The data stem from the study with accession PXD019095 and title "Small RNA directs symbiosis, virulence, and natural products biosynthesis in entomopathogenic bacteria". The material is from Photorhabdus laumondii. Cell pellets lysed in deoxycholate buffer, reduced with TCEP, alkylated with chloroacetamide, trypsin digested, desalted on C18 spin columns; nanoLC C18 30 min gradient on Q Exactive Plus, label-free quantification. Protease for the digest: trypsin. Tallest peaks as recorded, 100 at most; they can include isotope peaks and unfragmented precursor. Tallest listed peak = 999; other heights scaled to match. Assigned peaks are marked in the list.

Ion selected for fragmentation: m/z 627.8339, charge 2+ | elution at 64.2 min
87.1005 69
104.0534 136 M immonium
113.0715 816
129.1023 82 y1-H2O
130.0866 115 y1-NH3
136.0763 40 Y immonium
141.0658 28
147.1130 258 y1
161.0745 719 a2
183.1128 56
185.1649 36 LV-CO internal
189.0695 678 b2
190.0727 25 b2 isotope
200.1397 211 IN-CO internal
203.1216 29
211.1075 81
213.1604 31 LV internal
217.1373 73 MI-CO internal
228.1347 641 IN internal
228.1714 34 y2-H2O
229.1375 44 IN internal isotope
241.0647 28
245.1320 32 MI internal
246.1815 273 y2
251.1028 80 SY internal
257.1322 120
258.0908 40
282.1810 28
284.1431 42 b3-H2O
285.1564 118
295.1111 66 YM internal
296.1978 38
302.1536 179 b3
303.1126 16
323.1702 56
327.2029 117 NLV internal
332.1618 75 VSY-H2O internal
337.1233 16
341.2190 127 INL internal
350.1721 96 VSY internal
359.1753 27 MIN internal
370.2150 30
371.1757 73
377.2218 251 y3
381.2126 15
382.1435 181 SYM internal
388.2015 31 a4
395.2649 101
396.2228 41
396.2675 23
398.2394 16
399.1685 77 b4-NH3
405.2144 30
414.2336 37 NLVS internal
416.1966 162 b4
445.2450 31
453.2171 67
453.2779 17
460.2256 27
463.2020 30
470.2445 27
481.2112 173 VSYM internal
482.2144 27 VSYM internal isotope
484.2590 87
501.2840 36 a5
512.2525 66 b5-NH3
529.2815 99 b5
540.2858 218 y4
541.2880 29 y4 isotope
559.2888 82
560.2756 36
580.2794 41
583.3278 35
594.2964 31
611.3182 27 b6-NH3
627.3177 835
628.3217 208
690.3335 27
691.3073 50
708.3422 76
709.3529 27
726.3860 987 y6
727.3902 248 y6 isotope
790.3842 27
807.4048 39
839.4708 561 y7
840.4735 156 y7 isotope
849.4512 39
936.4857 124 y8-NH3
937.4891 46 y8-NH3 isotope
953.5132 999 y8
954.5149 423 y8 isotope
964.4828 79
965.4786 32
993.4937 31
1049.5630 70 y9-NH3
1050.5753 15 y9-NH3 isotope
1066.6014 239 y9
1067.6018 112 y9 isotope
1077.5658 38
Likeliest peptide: GMINLVSYMVK
Chance of being right: 99%
PTMs: none
Molecular formula: C56H95N13O15S2
Error: +1.6 ppm
Bond coverage: 8 of 10
Protein match: Large ribosomal subunit protein uL30 (rpmD, Q7MYG9)
Protein positions: 46-56
Measured neutral mass: 1253.653 Da
Stretches of unproven order: G1-M2, V6-S7